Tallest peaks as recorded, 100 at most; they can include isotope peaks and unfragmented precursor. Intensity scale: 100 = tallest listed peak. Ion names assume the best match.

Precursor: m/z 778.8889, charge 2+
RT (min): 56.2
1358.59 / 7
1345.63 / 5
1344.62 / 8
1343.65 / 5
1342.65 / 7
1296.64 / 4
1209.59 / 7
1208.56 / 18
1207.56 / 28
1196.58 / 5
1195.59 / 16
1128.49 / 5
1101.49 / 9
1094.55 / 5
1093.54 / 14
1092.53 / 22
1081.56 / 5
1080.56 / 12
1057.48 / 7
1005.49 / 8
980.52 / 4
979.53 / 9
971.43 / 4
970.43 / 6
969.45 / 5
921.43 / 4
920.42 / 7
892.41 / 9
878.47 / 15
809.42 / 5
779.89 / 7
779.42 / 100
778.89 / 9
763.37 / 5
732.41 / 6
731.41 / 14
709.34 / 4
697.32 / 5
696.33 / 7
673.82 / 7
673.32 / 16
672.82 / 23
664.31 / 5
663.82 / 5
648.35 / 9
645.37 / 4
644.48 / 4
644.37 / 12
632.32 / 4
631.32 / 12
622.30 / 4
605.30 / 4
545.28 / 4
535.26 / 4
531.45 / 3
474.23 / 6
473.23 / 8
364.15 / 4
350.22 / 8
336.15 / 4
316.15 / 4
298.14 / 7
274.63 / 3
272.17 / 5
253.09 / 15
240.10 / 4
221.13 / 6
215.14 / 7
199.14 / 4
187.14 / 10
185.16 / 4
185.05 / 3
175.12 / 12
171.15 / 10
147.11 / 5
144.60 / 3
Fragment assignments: {"175.12": "y1", "535.26": "y4", "648.35": "y5", "763.37": "y6", "892.41": "y7", "1005.49": "y8", "1092.53": "y9", "1207.56": "y10", "1344.62": "y11", "672.82": "y11++", "350.22": "b3", "631.32": "y5-NH3", "663.82": "y11-H2O++", "664.31": "y11-NH3++", "185.16": "a2", "778.89": "precursor++", "298.14": "DSL-H2O internal", "316.15": "DSL internal", "673.32": "y11++ isotope", "673.82": "y11++ 2nd isotope", "1093.54": "y9 isotope", "1094.55": "y9 2nd isotope", "1208.56": "y10 isotope", "1345.63": "y11 isotope"}
Interpretation: LVHDSLEDLQMTR (high)
Modified residues: none | Monoisotopic mass: 1555.7664 Da | Precursor error: -2.1 ppm | Protein match: Polyamine-transporting ATPase 13A3 (ATP13A3, Q9H7F0)

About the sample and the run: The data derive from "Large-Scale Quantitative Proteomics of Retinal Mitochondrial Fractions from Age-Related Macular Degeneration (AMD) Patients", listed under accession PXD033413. The sample originates from Homo sapiens. Sample details: material: retinal pigment epithelium, organelle-enriched fraction; clinical group: no AMD (Minnesota Grading System stage 1). Protease used: trypsin. MS used: Orbitrap Fusion Lumos.